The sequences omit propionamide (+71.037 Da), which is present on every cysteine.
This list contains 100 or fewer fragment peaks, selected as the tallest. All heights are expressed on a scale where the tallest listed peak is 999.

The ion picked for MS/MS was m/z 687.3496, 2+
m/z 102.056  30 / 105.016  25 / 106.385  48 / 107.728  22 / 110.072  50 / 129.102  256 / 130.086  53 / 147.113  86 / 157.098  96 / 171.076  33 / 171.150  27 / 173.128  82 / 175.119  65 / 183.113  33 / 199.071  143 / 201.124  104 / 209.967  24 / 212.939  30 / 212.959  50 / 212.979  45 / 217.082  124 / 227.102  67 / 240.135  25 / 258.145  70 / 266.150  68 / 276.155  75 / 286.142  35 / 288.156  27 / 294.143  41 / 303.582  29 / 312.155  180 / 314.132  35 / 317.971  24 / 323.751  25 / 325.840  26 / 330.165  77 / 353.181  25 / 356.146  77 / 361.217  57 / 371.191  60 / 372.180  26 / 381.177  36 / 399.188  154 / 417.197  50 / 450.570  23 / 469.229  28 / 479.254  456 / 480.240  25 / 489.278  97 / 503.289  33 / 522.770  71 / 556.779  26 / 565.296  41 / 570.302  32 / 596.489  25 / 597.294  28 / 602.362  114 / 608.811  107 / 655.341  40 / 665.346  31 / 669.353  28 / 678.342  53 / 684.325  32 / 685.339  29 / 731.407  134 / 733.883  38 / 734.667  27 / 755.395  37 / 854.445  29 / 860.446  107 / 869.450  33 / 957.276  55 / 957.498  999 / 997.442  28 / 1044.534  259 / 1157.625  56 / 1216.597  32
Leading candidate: ESLSPEEIQSVR 99%
PTMs: none
Molecular formula: C57H96N16O23
Calculated monoisotopic mass: 1372.6834 Da
Bond coverage: 9 of 11
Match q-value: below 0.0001
Precursor neutral mass: 1372.685 Da
Residues whose order the peaks leave open: E1-S2, S10-V11
Fragment ions: y1 +R at 175.119 | y3 +SV at 361.217 | y4 +Q at 489.278 | y5 +I at 602.362 | y6 +E at 731.407 | y7 +E at 860.446 | y8 +P at 957.498 | y8 2+ at 479.254 | y9 +S at 1044.534 | y9 2+ at 522.770 | y10 +L at 1157.625 | b2 +ES at 217.082 | b3 +L at 330.165 | b4 +S at 417.197 | y10-H2O 2+ at 570.302 | b2-H2O at 199.071 | b3-H2O at 312.155 | b4-H2O at 399.188 | a1 at 102.056 | precursor-H2O 2+ at 678.342 | internal SL-CO at 173.128 | internal SL-H2O at 183.113 | internal SL at 201.124 | internal PE at 227.102 | internal SLS at 288.156 | internal SPE at 314.132 | internal EIQ-H2O at 353.181 | internal PEE at 356.146 | internal EIQ at 371.191 | internal EEI at 372.180 | internal PEEI at 469.229

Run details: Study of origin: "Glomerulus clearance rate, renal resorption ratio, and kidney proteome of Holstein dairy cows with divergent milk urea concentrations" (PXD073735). Organism of origin: Bos taurus. Sample details: strain: German Holstein; material: kidney cortex and medulla; medium: total mixed ration, 15% crude protein. Proteins were digested with trypsin. The data come from Q Exactive HF.